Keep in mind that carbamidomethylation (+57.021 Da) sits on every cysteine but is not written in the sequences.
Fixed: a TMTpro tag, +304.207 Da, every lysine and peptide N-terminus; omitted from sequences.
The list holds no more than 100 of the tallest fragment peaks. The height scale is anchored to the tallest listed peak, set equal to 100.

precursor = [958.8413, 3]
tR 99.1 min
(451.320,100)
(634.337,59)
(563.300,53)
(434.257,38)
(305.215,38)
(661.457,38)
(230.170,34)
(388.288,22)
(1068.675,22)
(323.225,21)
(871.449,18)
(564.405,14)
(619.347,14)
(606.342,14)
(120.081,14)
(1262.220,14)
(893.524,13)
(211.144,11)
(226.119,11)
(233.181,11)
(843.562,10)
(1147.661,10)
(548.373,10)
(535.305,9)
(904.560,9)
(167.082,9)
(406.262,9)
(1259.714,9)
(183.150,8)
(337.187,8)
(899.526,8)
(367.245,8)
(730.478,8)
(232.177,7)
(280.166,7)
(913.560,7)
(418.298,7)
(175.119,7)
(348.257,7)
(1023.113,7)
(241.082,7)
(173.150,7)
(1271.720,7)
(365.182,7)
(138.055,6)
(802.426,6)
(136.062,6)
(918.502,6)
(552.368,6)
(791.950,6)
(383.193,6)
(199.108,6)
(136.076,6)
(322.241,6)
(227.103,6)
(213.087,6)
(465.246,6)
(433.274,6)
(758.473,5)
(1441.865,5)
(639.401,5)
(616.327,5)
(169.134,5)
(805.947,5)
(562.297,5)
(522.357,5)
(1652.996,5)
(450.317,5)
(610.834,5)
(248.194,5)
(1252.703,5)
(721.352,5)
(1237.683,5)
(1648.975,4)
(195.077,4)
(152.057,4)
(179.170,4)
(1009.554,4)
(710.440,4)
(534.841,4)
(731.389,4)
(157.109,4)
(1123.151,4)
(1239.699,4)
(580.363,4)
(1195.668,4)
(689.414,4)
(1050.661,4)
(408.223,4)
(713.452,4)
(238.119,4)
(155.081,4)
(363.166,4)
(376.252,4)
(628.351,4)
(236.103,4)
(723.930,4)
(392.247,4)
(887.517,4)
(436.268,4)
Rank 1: EEAPAS[+79.9663]PLRPLYPQIS[+79.9663]PLK
Certainty: 99%
Competing matches: -
Monoisotopic mass: 2873.4990 Da | Mass error: +1.1 ppm | Share of listed intensity explained: 53% | Bonds covered: 9 of 18 | Source protein: Forkhead box protein K1 (Foxk1, P42128) | Species: Mus musculus | Measured neutral mass: 2873.502 Da
Annotation: 451.320 y(1); 564.405 y(2); 661.457 y(3); 535.305 y(6)^2; 434.257 b(1); 563.300 b(2); 634.337 b(3); 731.389 b(4); 802.426 b(5); 730.478 y(4)-H3PO4; 843.562 y(5)-H3PO4; 1068.675 y(7)-H3PO4; 534.841 y(7)-H3PO4^2; 1441.865 y(10)-H3PO4; 904.560 y(13)-H3PO4^2; 616.327 b(3)-H2O; 871.449 b(6)-H3PO4; 1237.683 b(9)-H3PO4; 619.347 b(9)-H3PO4^2; 805.947 b(12)-H3PO4^2; 918.502 b(14)-H3PO4^2; 406.262 a(1); 606.342 a(3); 183.150 PL-CO internal; 211.144 PL internal; 226.119 PQ internal; 367.245 PLR internal; 136.076 imm. Y; 305.215 intact tag

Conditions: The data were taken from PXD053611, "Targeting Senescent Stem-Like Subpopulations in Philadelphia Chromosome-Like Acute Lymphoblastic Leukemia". Sample origin: Mus musculus. Conditions of this sample: run type: fraction series; material: leukemia cells from xenograft; health: CRLF2-rearranged Ph-like B-cell acute lymphoblastic leukemia; treatment: ruxolitinib in vivo; extract: TiO2 phosphopeptide enrichment; mixed channels: ruxolitinib 0, 3, 7, 28, 56 days in two xenograft models; fraction: 10. The proteins underwent trypsin digestion. Spectra were recorded on Q Exactive HF using HCD fragmentation.